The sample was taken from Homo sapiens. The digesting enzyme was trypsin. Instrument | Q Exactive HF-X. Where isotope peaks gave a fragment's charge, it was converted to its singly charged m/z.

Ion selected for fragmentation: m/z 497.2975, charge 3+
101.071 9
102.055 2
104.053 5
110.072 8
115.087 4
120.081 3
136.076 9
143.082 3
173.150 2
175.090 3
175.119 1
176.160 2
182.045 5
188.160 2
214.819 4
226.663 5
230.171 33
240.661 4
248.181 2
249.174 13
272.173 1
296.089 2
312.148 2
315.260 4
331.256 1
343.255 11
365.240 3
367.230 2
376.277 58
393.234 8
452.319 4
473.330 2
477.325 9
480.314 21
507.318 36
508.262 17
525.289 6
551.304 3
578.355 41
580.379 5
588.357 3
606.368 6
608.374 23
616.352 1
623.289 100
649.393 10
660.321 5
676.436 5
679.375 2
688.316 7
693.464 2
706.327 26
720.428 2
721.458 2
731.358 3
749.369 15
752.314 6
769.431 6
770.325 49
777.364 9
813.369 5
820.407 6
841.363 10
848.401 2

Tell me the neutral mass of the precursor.
The expression (m/z − 1.00728) × 3 evaluates to 1488.871 Da.

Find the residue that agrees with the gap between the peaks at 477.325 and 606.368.
Measured gap 129.043 versus residue mass 129.043: a match to glutamate (E).

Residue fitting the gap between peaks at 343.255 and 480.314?
The observed gap, 137.059, agrees with the residue mass of histidine (H), 137.059.

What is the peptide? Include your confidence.
  (+229.16)-LHQLYETK(+229.16) (almost certain)

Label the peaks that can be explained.
imm. Q 101.071
imm. E 102.055
imm. H 110.072
imm. Y 136.076
intact tag 230.171
b2²⁺ 240.661
a1 315.260
b1 343.255
y1 376.277
a2 452.319
y2 477.325
b2 480.314
a3 580.379
y3-H2O 588.357
y3 606.368
b3 608.374
a4 693.464
b4 721.458
y4 769.431